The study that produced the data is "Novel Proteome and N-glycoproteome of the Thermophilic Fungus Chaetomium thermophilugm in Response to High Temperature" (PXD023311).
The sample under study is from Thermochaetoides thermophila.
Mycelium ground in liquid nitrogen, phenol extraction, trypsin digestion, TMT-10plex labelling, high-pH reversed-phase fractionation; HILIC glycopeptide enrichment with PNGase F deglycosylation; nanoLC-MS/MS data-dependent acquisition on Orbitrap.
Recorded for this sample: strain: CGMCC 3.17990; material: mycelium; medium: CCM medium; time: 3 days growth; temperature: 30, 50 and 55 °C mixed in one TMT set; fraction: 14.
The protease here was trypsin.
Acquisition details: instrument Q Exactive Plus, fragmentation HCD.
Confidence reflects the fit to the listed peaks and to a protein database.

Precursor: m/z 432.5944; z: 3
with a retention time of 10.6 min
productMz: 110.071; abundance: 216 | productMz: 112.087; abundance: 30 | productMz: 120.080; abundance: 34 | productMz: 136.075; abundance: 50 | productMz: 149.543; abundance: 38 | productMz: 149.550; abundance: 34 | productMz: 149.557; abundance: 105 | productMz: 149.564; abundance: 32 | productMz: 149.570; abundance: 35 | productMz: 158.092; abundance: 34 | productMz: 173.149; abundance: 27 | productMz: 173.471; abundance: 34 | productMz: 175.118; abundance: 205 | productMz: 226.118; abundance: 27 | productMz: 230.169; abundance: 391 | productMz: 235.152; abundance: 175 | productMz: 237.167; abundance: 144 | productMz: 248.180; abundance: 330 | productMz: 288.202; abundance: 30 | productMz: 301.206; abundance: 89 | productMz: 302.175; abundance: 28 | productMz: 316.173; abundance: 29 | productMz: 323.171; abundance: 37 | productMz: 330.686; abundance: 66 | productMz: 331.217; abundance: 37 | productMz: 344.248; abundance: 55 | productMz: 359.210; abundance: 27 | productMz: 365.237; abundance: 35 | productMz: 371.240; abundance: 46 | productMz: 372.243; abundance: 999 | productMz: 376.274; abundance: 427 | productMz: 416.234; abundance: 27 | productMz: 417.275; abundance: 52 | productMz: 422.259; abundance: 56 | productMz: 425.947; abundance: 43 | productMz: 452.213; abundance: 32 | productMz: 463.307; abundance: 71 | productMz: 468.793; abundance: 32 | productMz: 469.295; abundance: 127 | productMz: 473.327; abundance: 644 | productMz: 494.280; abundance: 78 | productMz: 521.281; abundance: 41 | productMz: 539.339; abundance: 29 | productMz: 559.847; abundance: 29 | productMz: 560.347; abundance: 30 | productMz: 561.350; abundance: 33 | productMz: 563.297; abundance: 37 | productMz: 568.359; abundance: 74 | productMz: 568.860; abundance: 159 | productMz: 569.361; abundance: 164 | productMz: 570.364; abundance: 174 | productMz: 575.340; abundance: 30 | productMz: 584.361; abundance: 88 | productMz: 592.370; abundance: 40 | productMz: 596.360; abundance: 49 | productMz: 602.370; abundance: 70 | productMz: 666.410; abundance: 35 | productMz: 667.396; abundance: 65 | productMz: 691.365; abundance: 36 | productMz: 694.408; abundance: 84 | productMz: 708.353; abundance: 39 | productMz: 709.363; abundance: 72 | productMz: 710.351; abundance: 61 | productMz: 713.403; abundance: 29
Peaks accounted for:
376.27  y1 +K[+229.1629]
473.33  y2 +P
237.17  y2++
602.37  y3 +E
301.21  b1 +[+229.1629]-A
372.24  b2 +A
469.30  b3 +P
694.41  b5 +PQ
584.36  y3-H2O
713.40  y4-NH3
344.25  a2
666.41  a5
226.12  int PQ
323.17  int PPQ
452.21  int PPQE
230.17  tag ion
Top hit: [+229.1629]-AAPPQEPK[+229.1629] (confidence 0.99)
Modifications: a TMT 6/10/11-plex tag on the N-terminus and a TMT 6/10/11-plex tag on K8
Calculated mass: 1294.7651 Da
Precursor error: -2.9 ppm
Share of listed intensity explained: 51%
Bonds covered: 6 of 7
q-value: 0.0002
Source protein: Putative myosin I binding protein (CTHT_0037770, G0S869)
Residues: 525-532